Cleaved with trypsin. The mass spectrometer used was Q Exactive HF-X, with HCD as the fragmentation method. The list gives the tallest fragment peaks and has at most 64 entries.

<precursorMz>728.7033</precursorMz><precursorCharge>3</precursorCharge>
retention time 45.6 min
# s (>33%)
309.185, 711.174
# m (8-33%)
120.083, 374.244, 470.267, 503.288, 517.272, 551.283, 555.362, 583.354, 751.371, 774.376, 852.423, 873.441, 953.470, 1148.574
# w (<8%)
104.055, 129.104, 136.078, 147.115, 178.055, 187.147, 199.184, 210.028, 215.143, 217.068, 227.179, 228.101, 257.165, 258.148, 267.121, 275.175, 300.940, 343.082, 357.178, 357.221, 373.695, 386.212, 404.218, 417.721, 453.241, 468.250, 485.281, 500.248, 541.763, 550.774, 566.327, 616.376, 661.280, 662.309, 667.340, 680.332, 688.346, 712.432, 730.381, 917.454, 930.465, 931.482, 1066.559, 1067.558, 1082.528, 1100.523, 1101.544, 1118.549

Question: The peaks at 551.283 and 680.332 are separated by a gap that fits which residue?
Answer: It works out to 129.049, which fits glutamate (E) (residue mass 129.043).

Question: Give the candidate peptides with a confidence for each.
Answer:
#1 MYTHQLVGSTLTTAEFEQK, 99%

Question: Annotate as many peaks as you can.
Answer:
| m/z | ion |
|---|---|
| 953.470 | y8 |
| 852.423 | y7 |
| 751.371 | y6 |
| 120.083 | immonium F |
| 873.441 | b7 |
| 551.283 | y4 |
| 774.376 | b6 |
| 129.104 | y1-H2O |
| 680.332 | y5 |
| 1100.523 | b10-H2O |
| 661.280 | b5 |
| 136.078 | immonium Y |
| 930.465 | b8 |
| 275.175 | y2 |
| 147.115 | y1 |
| 550.774 | b10-H2O 2+ |
| 104.055 | immonium M |
| 267.121 | a2 |
| 386.212 | y3-H2O |
| 357.221 | internal LVGS |
| 1118.549 | b10 |
| 258.148 | y2-NH3 |
| 257.165 | y2-H2O |
| 500.248 | b9-H2O 2+ |
| 404.218 | y3 |
| 1067.558 | y9 isotope |
| 1066.559 | y9 |

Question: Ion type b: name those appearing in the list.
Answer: b5, b6, b7, b8 and b10.

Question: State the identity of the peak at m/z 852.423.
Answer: The ion at m/z 852.423 is y7, corresponding to the last 7 residues (TAEFEQK), charge 1+.

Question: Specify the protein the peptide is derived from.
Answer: Insulinase family protein (CKN69_12495, A0A5F0MDD5, Carnobacterium divergens), residues 372 to 390.

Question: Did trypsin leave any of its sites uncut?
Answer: No site was missed.